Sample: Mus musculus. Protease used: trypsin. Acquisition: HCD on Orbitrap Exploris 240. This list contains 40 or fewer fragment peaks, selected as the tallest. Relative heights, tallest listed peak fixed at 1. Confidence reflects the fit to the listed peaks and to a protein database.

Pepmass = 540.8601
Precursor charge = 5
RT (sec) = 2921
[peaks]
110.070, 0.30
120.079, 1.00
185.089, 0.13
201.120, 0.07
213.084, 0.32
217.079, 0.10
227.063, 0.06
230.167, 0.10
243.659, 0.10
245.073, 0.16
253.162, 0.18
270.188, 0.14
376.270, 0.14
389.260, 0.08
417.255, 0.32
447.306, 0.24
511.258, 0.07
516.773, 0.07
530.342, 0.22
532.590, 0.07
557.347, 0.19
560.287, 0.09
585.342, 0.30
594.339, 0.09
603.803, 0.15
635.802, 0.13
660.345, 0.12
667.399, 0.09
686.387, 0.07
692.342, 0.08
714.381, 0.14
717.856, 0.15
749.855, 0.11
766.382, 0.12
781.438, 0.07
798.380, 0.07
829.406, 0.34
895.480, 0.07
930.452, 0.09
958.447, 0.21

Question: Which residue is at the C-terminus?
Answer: It is lysine (K).

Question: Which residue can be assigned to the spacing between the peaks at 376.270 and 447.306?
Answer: Gap 71.036: alanine (A), residue mass 71.037.

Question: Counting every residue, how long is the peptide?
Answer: 21 residues long.

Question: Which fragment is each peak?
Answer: 376.270 (y1 +K(+229.16)); 447.306 (y2 +A); 594.339 (y3 +M(+15.99)); 635.802 (y9^2+); 692.342 (y10^2+ +L); 749.855 (y11^2+ +D); 798.380 (y12^2+ +P); 532.590 (y12^3+); 270.188 (b2 +LR); 417.255 (b3 +F); 585.342 (b5 +PA); 714.381 (b6 +E); 829.406 (b7 +D); 958.447 (b8 +E); 530.342 (y3-CH4SO); 667.399 (y4-CH4SO); 781.438 (y5-CH4SO); 895.480 (y6-CH4SO); 603.803 (y9-CH4SO^2+); 660.345 (y10-CH4SO^2+); 717.856 (y11-CH4SO^2+); 766.382 (y12-CH4SO^2+); 253.162 (b2-NH3); 389.260 (a3); 557.347 (a5); 686.387 (a6); 930.452 (a8); 185.089 (int. PD-CO); 201.120 (int. LS); 213.084 (int. PD); 217.079 (int. ED-CO); 227.063 (int. ED-H2O); 245.073 (int. ED); 110.070 (Imm-H); 120.079 (Imm-F); 230.167 (cleaved tag)

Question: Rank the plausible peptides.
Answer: LRFPAEDEFPDLSSHNNHM(+15.99)AK(+229.16) (prob. 99%)